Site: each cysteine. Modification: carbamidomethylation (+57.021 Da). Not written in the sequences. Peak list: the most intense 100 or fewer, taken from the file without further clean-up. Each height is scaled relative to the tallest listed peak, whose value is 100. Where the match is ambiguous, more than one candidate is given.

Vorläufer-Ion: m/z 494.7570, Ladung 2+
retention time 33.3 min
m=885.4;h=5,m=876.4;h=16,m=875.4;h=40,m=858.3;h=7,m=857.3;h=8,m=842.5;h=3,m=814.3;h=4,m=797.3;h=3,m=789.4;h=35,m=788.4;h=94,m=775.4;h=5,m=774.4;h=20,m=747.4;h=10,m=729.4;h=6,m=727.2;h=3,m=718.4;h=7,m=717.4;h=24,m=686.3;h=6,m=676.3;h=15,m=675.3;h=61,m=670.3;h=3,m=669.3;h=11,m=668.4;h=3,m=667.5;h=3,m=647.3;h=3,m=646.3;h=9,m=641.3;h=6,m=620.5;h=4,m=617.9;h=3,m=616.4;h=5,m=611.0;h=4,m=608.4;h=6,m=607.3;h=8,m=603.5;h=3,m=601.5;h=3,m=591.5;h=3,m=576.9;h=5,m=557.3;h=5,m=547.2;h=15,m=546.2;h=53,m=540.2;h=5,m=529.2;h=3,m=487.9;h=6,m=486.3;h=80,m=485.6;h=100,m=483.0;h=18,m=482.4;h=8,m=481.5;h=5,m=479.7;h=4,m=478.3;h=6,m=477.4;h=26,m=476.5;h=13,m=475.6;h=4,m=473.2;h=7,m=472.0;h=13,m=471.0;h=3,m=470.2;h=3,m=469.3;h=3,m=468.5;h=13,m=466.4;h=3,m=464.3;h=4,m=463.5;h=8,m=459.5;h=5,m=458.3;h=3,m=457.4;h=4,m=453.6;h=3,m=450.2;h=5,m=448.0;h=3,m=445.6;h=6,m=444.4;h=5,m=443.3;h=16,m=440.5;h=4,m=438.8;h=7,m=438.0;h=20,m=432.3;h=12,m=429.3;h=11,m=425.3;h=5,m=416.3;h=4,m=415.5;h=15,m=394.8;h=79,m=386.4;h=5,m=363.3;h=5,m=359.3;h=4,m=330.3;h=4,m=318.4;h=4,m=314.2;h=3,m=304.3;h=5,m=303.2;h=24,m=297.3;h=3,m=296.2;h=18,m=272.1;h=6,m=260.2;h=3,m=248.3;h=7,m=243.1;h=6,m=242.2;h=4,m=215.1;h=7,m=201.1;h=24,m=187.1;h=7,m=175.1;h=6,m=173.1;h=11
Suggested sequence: ISLENEQR, 99%
PTMs: none
Calculated monoisotopic mass: 987.4985 Da
Mass error: +0.9 ppm
Matched intensity: 56%
Bonds covered: 7 of 7
Measured neutral mass: 987.499 Da
Marked peaks: y1 175.1 | y2 303.2 | y3 432.3 | y4 546.2 | y5 675.3 | y6 788.4 | y6++ 394.8 | y7 875.4 | b2 201.1 | b3 314.2 | b4 443.3 | b5 557.3 | b6 686.3 | b7 814.3 | y7-H2O 857.3 | y7-H2O++ 429.3 | b3-H2O 296.2 | b4-H2O 425.3 | b5-NH3 540.2 | b6-H2O 668.4 | b6-NH3 669.3 | b7-NH3 797.3 | a2 173.1 | p-H2O++ 485.6 | b4 M+1 444.4 | y4 M+1 547.2 | b6-NH3 M+1 670.3 | y5 M+1 676.3 | y6 M+1 789.4 | y7 M+1 876.4

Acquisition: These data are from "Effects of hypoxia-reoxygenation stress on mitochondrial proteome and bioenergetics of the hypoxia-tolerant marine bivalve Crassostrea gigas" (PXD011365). Biological source: Magallana gigas. Sample details: material: gill mitochondria; extract: phosphoprotein-enriched mitochondrial proteins. Peptides were produced with trypsin as the protease. Method used for fragmentation: CID. Fragment masses are of low resolution, good to about 0.5 m/z.